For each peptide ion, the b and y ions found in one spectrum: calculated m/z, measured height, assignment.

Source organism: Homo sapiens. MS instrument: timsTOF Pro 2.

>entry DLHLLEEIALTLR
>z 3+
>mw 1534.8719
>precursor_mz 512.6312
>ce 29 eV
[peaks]
[288.2030, 20](y2) [361.1976, 25](b6(2+)) [366.1772, 18](b3) [389.2507, 19](y3) [479.2613, 21](b4) [482.2609, 24](b8(2+)) [502.3347, 64](y4) [573.3719, 100](y5)
[592.3453, 24](b5) [686.4559, 11](y6) [721.3879, 23](b6) [815.4985, 15](y7) [850.4305, 43](b7) [944.5411, 9](y8) [963.5146, 22](b8) [1034.5516, 7](b9)
//

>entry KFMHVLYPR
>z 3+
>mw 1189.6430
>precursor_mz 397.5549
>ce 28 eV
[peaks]
[272.1717, 65](y2) [392.7269, 82](y6(2+)) [435.2350, 27](y3) [544.2701, 56](b4) [548.3191, 100](y4) [647.3875, 67](y5) [784.4464, 13](y6) [915.4869, 39](y7)
//

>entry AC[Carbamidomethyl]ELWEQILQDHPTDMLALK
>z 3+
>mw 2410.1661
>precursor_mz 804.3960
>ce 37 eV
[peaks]
[361.1176, 73](b3) [575.3585, 34](y5) [660.2810, 15](b5) [690.3855, 61](y6) [691.3608, 65](y12(2+)) [789.3236, 40](b6) [811.9322, 55](y14(2+)) [876.4535, 64](y15(2+))
[888.4859, 57](y8) [917.3822, 73](b7) [969.4931, 74](y16(2+)) [1025.5448, 24](y9) [1026.0352, 100](y17(2+)) [1040.9769, 33](b17(2+)) [1090.5564, 52](y18(2+)) [1140.5718, 42](y10)
[1268.6304, 45](y11)
//

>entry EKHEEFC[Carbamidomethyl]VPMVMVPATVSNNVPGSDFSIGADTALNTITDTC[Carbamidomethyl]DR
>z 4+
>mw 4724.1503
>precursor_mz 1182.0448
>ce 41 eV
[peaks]
[450.1765, 35](y3) [530.2318, 42](b8(2+)) [548.2404, 56](y9(2+)) [551.2242, 60](y4) [604.7824, 40](y10(2+)) [640.3010, 32](y11(2+)) [644.2784, 37](b10(2+)) [666.2512, 66](y5)
[690.8248, 45](y12(2+)) [693.8127, 74](b11(2+)) [748.3383, 41](y13(2+)) [759.3329, 84](b12(2+)) [767.2988, 88](y6) [783.8569, 28](y14(2+)) [800.3574, 19](b6) [808.8671, 89](b13(2+))
[812.3676, 29](y15(2+)) [880.3829, 83](y7) [892.9120, 36](b15(2+)) [912.4257, 45](y17(2+)) [981.4306, 77](y8) [985.9598, 38](y18(2+)) [992.9701, 30](b17(2+)) [1059.4564, 30](b8)
[1086.9894, 34](y20(2+)) [1093.5076, 27](b19(2+)) [1095.4735, 46](y9) [1150.5291, 44](b20(2+)) [1156.5092, 36](b9) [1164.0265, 27](y22(2+)) [1200.0632, 53](b21(2+)) [1208.5576, 55](y10)
[1213.5607, 23](y23(2+)) [1279.5947, 11](y11) [1287.5497, 9](b10) [1320.6163, 100](b24(2+)) [1371.1196, 28](y26(2+)) [1378.1299, 33](b25(2+)) [1420.6538, 57](y27(2+)) [1451.6641, 30](b26(2+))
[1495.6693, 27](y13) [1616.7269, 12](b13) [1623.7279, 17](y15)
//

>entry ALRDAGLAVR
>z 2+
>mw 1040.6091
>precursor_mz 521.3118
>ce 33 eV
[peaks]
[274.1874, 14](y2) [584.3151, 15](b6) [697.3992, 17](b7) [701.3940, 14](y7) [768.4363, 11](b8) [857.4952, 100](y8) [970.5792, 24](y9)
//